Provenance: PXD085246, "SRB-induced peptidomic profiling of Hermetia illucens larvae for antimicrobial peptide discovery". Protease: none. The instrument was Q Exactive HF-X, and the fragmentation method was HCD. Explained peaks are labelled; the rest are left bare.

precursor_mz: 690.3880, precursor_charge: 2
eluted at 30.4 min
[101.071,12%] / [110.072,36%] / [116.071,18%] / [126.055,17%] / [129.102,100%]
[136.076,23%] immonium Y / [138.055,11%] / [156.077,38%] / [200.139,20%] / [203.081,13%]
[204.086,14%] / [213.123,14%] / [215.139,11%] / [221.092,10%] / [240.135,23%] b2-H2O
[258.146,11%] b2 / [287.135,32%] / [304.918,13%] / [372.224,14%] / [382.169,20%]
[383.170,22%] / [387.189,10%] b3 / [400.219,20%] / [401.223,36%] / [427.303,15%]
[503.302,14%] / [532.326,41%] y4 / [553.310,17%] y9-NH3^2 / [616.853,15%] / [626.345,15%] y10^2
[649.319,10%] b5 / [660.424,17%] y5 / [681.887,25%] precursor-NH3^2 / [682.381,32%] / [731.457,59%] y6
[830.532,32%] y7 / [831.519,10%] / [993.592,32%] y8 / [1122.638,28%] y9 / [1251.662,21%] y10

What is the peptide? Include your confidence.
KEEYVAKPLRF
Estimated confidence: 99%
Runners-up: none found

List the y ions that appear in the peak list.
y4, y5, y6, y7, y8, y9 and y10.

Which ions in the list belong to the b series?
b2, b3 and b5.

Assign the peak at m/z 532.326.
m/z 532.326 corresponds to y4, i.e. the last 4 residues (PLRF), charge 1+.

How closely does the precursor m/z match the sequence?
With a calculated m/z of 690.3877, the error comes to +0.4 ppm.